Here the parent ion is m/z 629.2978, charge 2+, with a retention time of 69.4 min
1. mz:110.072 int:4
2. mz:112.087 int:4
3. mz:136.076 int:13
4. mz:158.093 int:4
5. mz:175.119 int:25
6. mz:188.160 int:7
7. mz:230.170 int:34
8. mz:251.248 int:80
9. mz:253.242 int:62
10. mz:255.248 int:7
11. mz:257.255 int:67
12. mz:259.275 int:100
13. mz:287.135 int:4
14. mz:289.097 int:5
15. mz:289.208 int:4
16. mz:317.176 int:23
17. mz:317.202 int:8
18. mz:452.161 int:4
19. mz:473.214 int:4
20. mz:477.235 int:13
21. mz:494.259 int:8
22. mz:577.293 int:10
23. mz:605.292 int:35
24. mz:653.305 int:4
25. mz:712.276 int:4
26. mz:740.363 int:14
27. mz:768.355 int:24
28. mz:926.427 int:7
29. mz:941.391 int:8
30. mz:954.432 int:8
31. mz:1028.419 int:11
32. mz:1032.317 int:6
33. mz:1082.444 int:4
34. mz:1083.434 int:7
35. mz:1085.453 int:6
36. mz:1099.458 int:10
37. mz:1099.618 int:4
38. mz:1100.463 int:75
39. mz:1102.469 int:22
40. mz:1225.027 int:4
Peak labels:
| m/z | ion |
|---|---|
| 175.12 | y1 |
| 653.31 | y4 |
| 941.39 | y6 |
| 317.20 | b1 |
| 477.24 | b2 |
| 605.29 | b3 |
| 768.36 | b4 |
| 954.43 | b5 |
| 158.09 | y1-NH3 |
| 287.14 | y2-NH3 |
| 473.21 | y3-NH3 |
| 289.21 | a1 |
| 577.29 | a3 |
| 740.36 | a4 |
| 452.16 | int. C[Carbamidomethyl]QY |
| 112.09 | imm. R-NH3 |
| 136.08 | imm. Y |
| 230.17 | cleaved tag |
Plausible peptides:
#1 [TMT6plex]-SC[Carbamidomethyl]QYWER	99%
Modifications: a TMT 6/10/11-plex tag on the N-terminus and carbamidomethylation on C2 | Mass error: -0.0 ppm | Explained intensity: 30% | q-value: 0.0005 | Precursor neutral mass: 1256.581 Da | Stretches of unproven order: none

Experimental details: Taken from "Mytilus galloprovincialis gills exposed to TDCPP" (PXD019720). The origin of the sample is Mytilus galloprovincialis. The sample: run type: fraction series; material: gills; mixed conditions: control, solvent control (acetone) and TDCPP 10 µg/L at 7 and 28 days; extract: high pH reversed-phase peptide fraction; fraction: fraction 5. Protein cleavage by trypsin. Instrument = LTQ Orbitrap Elite.